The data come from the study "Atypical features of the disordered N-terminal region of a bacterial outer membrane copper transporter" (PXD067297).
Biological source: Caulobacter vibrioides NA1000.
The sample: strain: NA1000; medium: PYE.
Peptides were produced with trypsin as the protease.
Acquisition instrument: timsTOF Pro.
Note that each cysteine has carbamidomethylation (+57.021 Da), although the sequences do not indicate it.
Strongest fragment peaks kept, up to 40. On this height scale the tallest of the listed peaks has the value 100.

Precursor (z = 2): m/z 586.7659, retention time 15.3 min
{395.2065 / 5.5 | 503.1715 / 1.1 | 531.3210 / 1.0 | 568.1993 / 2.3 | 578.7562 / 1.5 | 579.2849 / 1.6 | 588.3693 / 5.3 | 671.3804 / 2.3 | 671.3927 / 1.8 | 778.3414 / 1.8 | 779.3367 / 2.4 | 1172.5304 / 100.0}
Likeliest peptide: RYDVEDYGR
Conf.: 0.60
Not ruled out: other (prob. 0.40)
Identified fragments: 395.21 [y3], 778.34 [b6], 1172.53 [precursor]